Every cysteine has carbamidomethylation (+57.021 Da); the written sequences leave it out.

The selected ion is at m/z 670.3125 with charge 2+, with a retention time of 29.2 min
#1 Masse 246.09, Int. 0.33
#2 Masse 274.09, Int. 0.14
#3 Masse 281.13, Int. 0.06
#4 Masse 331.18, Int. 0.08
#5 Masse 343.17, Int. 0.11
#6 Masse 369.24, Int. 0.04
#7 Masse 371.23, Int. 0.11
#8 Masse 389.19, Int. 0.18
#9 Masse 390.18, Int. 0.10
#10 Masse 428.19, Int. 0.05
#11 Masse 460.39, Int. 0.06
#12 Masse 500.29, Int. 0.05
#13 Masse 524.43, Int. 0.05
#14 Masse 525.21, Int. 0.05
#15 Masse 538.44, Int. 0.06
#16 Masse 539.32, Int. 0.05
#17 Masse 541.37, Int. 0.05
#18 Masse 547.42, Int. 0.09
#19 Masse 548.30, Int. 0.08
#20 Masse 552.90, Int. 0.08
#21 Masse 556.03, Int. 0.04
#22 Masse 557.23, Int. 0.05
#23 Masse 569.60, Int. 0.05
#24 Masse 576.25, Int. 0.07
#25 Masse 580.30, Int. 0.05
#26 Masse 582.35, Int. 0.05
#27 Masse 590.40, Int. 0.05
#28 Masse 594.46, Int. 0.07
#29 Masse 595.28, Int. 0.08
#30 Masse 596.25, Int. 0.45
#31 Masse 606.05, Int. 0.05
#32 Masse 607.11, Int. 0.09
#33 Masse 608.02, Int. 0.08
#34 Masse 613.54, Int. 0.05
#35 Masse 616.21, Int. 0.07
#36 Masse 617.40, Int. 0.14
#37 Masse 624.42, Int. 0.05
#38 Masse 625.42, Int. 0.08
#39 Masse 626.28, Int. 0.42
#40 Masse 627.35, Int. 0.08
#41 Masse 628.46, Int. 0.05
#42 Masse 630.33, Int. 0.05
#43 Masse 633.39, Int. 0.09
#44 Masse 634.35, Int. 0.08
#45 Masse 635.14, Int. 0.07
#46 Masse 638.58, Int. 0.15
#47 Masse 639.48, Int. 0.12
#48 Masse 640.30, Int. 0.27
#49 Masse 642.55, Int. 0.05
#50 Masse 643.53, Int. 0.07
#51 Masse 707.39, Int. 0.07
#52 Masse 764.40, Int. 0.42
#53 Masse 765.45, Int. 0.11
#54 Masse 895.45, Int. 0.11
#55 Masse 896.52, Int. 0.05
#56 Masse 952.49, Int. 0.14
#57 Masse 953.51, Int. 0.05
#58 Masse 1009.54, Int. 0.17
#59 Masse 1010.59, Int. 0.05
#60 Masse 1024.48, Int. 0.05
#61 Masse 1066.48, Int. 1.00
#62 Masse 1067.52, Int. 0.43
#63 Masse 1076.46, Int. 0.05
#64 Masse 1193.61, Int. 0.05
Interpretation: CIGGGMGCSTIVK, probability 99%
Modified residues: only the fixed ones; Molecular formula: C53H94N16O18S3; Calculated monoisotopic mass: 1338.6094 Da; Precursor mass error: +0.8 ppm; Share of listed intensity explained: 48%; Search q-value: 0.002; Observed mass: 1338.610 Da
Peak annotations:
1066.48,y11+
1067.52,y11+ M+1
764.40,y7+
246.09,a2+ or y2+
1009.54,y10+
952.49,y9+
274.09,b2+
765.45,y7+ M+1
895.45,y8+
547.42,y5+
633.39,b7+
331.18,b3+
707.39,y6+
576.25,b6+
460.39,y4+
896.52,y8+ M+1
1193.61,b12+
1076.46,b11-H2O+
590.40,y12++
428.19,b5-NH3+
953.51,y9+ M+1
1010.59,y10+ M+1

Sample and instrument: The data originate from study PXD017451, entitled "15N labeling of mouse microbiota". Sample conditions: organism: Mus musculus gut microbiota; material: stool; treatment: 15N-labelled diet; mixture: labelled sample plus unlabelled day 0 reference. The enzyme used for digestion was trypsin. The mass spectrometer used was LTQ Orbitrap Elite, with CID as the fragmentation method. Expect fragment mass errors of up to 0.5 m/z.